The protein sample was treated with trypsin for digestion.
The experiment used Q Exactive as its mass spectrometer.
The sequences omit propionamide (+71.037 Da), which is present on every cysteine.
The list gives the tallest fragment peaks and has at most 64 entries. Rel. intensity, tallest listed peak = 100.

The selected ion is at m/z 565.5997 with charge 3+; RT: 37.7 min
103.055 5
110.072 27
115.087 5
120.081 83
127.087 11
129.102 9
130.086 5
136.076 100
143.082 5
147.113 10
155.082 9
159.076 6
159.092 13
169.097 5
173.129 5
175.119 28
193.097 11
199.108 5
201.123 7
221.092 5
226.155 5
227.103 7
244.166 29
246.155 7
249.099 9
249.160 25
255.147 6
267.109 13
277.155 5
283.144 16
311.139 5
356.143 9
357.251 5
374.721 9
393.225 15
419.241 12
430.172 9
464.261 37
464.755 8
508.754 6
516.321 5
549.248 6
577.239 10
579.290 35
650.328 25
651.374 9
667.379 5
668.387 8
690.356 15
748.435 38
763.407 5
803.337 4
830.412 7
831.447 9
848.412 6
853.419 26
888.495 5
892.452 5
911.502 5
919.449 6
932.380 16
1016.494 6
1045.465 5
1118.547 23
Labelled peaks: 175.12 is y1; 246.16 is y2; 393.23 is y3; 464.26 is y4; 579.29 is y5; 650.33 is y6; 763.41 is y7; 892.45 is y8; 1118.55 is y10; 311.14 is b2; 577.24 is b4; 803.34 is b6; 932.38 is b7; 1045.47 is b8; 283.14 is a2; 549.25 is a4; 199.11 is int(PE-CO); 227.10 is int(PE); 249.10 is int(EH-H2O); 267.11 is int(EH); 356.14 is int(PEE); 430.17 is int(YEH); 110.07 is immonium H; 120.08 is immonium F; 136.08 is immonium Y
Possible identities:
  FYEHPEELADAFAR 99%
Modified residues: none
Error: +2.1 ppm
Intensity explained: 58%
Cleavages seen: 10 of 13
Neutral mass: 1693.777 Da
Order not shown by the fragments: F1-Y2, E3-H4, P5-E6